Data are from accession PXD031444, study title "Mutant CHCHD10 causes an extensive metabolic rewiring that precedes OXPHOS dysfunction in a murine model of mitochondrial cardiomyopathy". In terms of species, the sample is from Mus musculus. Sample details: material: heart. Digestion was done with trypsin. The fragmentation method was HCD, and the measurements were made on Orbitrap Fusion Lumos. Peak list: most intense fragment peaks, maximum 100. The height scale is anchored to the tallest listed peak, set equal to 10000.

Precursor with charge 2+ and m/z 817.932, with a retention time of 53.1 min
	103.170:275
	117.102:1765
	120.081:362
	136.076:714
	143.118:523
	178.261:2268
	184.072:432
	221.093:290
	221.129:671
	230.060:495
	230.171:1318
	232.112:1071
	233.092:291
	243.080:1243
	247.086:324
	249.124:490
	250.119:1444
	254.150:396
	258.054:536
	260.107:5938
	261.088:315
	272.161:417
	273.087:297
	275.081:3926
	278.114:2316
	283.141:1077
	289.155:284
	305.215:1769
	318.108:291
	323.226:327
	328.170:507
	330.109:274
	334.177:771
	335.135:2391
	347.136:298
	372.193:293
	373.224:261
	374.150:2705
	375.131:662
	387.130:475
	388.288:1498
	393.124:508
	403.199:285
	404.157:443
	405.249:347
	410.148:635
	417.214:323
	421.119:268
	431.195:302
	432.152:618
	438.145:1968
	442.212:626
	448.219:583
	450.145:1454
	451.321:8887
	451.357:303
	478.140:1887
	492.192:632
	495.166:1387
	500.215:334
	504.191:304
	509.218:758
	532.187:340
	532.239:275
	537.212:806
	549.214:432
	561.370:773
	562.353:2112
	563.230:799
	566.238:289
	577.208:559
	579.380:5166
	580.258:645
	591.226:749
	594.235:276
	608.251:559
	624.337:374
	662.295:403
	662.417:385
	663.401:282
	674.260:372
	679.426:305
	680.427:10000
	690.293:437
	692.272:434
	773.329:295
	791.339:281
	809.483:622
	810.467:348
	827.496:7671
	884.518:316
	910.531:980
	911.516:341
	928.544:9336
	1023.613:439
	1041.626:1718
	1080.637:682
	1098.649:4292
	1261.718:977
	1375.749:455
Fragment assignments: F immonium = 120.081; Y immonium = 136.076; int. YG = 221.093; int. TF-CO = 221.129; a2 = 232.112; int. C[Carbamidomethyl]N-CO = 247.086; int. TF = 249.124; int. NY-CO = 250.119; int. GLT-H2O = 254.150; b2 = 260.107; int. GLT = 272.161; int. C[Carbamidomethyl]N = 275.081; int. NY = 278.114; tag ion = 305.215; int. YGL = 334.177; int. NYG = 335.135; b3 = 374.150; int. C[Carbamidomethyl]NY = 438.145; int. NYGL = 448.219; y1 = 451.321; int. C[Carbamidomethyl]NYG = 495.166; a4 = 509.218; b4 = 537.212; y2-H2O = 561.370; y2-NH3 = 562.353; a5 = 566.238; b5-NH3 = 577.208; y2 = 579.380; b5 = 594.235; y3-H2O = 662.417; y3-NH3 = 663.401; y3 = 680.427; b6-NH3 = 690.293; b7-NH3 = 791.339; y4-H2O = 809.483; y4-NH3 = 810.467; y4 = 827.496; y5-H2O = 910.531; y5-NH3 = 911.516; y5 = 928.544; y6-H2O = 1023.613; y6 = 1041.626; y7-H2O = 1080.637; y7 = 1098.649; y8 = 1261.718; y9 = 1375.749
Ranking: {"VC[Carbamidomethyl]NYGLTFTQK[TMTpro]": "99%"}
PTMs: carbamidomethylation on C2 and a TMTpro tag on K11
Calculated mass: 1633.8459 Da
Backbone bonds with an ion: 9 of 10
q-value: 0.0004
From protein: Non-selective voltage-gated ion channel VDAC3 (Vdac3, Q60931)
Protein positions: 64-74
Order not fixed by the main ion series: V1-C2